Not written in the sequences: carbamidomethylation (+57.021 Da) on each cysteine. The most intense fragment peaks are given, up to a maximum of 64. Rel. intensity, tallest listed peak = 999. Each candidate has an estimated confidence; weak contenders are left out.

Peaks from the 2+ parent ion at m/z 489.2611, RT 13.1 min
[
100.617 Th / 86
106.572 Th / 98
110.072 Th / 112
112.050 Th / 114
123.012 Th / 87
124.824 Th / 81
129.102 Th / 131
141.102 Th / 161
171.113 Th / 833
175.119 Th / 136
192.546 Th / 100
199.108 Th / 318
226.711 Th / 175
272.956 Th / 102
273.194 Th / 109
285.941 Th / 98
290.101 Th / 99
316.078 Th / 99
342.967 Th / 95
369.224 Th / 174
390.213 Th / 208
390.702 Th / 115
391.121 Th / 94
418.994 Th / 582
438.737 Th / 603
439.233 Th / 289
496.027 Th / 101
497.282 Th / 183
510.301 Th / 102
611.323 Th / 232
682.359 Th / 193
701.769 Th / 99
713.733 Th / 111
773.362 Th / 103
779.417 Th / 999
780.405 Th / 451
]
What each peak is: 175.119 (y1), 369.224 (y3), 497.282 (y5), 611.323 (y6), 682.359 (y7), 779.417 (y8), 390.213 (y8^2+), 438.737 (y9^2+), 199.108 (b2), 171.113 (a2)
Best candidate: TPPANGAPPR (confidence 99%)
Modified residues: none; Elemental formula: C42H68N14O13; Theoretical neutral mass: 976.5090 Da; Share of listed intensity explained: 51%; Bond coverage: 7 of 9; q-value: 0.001; Measured neutral mass: 976.508 Da; Stretches of unproven order: G6-A7

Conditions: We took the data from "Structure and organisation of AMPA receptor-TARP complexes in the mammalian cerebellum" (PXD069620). Derived from Sus scrofa domesticus. Conditions of this sample: material: cerebellar synaptosome AMPA receptor complexes; treatment: GluA4 nanobody (Nb74) pull-down. Peptides were produced with trypsin as the protease. The instrument was Q Exactive Plus, and the fragmentation method was HCD.